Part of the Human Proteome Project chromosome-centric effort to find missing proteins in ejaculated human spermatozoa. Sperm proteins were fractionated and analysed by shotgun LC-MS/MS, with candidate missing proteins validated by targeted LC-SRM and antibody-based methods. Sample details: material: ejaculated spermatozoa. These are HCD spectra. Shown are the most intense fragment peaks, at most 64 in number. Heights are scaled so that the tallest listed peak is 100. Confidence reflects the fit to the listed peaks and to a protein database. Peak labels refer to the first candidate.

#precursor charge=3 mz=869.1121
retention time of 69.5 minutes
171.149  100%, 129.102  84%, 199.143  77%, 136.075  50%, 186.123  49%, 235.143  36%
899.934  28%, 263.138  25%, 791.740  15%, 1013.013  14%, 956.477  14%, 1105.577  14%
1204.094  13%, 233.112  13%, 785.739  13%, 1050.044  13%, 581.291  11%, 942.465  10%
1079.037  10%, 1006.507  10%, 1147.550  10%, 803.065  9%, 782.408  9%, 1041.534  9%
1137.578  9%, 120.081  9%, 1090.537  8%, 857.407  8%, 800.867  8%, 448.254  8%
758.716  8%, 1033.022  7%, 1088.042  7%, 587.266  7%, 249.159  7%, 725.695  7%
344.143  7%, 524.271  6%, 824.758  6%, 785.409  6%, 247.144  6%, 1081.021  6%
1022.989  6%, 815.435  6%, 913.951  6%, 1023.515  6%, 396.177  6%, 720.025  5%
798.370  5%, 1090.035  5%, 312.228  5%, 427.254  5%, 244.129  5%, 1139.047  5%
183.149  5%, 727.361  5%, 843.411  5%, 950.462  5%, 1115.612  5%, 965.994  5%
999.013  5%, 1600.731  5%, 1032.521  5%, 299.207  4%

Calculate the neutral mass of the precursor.
2604.314 Da; that is (m/z − 1.00728) times 3.

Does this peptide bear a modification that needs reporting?
No modifications to list.

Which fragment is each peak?
F immonium: 120.081
Y immonium: 136.075
a2: 171.149
int GK: 186.123
b2: 199.143
y2: 233.112
int YV-CO: 235.143
int DK: 244.129
int YV: 263.138
int LGK: 299.207
b3: 312.228
int LDD: 344.143
y3: 396.177
b4: 427.254
int GKYV: 448.254
y4: 524.271
y5: 581.291
b7: 785.409
y20+++: 803.065
b15++: 899.934
b16++: 956.477
b17++: 1013.013
y17-H2O++: 1023.515
y17++: 1032.521
b18-NH3++: 1033.022
b18++: 1041.534
y18-H2O++: 1081.021
y18++: 1090.035
y18++ 13C: 1090.537
b19++: 1105.577
y19-NH3++: 1139.047
y19++: 1147.550
y20++: 1204.094

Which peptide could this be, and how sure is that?
VVLDDKDYFLFRDGDILGKYVD
Match probability: 99%